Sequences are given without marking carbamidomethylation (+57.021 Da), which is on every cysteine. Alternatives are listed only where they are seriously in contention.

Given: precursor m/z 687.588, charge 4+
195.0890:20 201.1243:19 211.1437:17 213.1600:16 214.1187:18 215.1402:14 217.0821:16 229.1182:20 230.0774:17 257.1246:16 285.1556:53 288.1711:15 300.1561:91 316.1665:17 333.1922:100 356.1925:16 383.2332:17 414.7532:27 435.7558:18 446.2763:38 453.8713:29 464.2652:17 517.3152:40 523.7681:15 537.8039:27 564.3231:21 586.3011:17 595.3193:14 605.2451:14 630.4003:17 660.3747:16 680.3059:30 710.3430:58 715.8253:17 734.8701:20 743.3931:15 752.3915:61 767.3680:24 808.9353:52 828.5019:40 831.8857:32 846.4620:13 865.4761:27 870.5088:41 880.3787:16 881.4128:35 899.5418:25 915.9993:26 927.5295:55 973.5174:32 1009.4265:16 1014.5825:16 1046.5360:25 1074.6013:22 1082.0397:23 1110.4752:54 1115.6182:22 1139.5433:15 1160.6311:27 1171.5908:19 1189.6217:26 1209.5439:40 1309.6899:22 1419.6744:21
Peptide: VANANDGCDTLIGHGHTDAPTIALWK (99%)
Modified residues: only the fixed ones; Theoretical neutral mass: 2746.3133 Da; Share of listed intensity explained: 40%; Cleavages seen: 17 of 25; Protein: Spectrin beta chain (unc-70, E0AHA7); Position in protein: 1814-1839; Neutral mass: 2746.323 Da; Order not shown by the fragments: V1-N3, G7-C8, G13-H14, G15-H16, T17-D18, P20-T21, W25-K26
Peak assignments: 333.1922 [y2]; 752.3915 [y14^2]; 285.1556 [b3]; 808.9353 [y15^2]; 517.3152 [y4]; 828.5019 [y7]; 446.2763 [y3]; 973.5174 [y18^2]; 414.7532 [y7^2]; 865.4761 [y16^2]; 915.9993 [y17^2]; 899.5418 [y8]; 1082.0397 [y20^2]; 1309.6899 [y12]; 1115.6182 [y10]; 383.2332 [int(APTI)]; 630.4003 [y5]; 316.1665 [y2-NH3]; 356.1925 [b4]; 257.1246 [int(ANA)]; 1139.5433 [y21^2]; 743.3931 [y14-H2O^2]

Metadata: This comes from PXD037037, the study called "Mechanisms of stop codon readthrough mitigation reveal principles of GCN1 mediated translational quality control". The study's record names Caenorhabditis elegans and Homo sapiens. Protease: trypsin. Spectra were acquired by HCD fragmentation; the instrument was Q Exactive HF.